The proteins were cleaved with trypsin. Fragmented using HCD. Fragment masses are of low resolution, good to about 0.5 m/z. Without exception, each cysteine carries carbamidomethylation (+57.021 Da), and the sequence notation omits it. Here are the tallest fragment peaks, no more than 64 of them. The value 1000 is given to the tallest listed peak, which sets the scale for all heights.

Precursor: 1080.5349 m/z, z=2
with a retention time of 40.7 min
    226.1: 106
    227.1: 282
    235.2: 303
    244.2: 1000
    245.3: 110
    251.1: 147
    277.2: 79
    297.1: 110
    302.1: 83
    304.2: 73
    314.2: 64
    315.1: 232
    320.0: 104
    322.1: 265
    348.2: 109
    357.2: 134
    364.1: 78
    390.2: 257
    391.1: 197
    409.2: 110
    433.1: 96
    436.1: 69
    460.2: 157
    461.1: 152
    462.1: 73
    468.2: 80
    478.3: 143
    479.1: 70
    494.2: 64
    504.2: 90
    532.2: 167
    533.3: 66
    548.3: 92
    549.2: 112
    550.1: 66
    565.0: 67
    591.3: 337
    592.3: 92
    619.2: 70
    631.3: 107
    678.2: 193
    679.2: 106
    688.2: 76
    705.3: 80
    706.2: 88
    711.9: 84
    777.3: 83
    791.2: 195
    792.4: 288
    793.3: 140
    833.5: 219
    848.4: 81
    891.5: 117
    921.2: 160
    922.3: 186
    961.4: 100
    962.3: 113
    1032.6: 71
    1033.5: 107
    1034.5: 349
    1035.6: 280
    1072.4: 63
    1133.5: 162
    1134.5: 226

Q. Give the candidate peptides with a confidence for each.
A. {"SAYSSPEYAAVLESNPHIPK": "99%"}

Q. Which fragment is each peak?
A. {"244.2": "y2", "1034.5": "y9", "591.3": "y5", "792.4": "y7", "1035.6": "y9 M+1", "322.1": "b3", "1133.5": "y10", "793.3": "y7 M+1", "357.2": "y3", "409.2": "b4", "226.1": "y2-H2O", "592.3": "y5 M+1", "468.2": "a5", "705.3": "y6", "304.2": "b3-H2O", "494.2": "y4"}

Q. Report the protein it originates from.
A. UPF0302 protein YpiB (ypiB, P54390), residues 105 to 124.

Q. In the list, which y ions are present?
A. y2, y3, y4, y5, y6, y7, y9 and y10.